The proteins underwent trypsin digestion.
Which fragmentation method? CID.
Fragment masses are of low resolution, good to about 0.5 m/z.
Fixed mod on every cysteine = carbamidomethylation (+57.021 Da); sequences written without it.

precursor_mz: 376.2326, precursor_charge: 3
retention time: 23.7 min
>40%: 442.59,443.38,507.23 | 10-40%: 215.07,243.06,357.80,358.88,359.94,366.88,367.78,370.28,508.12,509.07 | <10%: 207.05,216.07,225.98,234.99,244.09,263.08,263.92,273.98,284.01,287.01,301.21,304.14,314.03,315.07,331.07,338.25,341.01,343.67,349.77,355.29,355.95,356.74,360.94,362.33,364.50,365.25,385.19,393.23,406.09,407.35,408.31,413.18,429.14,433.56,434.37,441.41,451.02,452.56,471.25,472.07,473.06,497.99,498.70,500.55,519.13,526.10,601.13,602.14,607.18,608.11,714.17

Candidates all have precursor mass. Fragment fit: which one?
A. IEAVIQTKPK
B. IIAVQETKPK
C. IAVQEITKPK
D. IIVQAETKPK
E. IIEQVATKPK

A fits best. How many b and y ions does each candidate match? 13 for A, 8 for B, 7 for C, 7 for D and 6 for E.

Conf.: very high
What each peak is:
| m/z | ion |
|---|---|
| 215.07 | a2 |
| 243.06 | b2 |
| 314.03 | b3 |
| 357.80 | y6 2+ |
| 370.28 | precursor-H2O 3+ |
| 407.35 | y7 2+ |
| 413.18 | b4 |
| 442.59 | y8 2+ or b8 2+ |
| 507.23 | y9 2+ |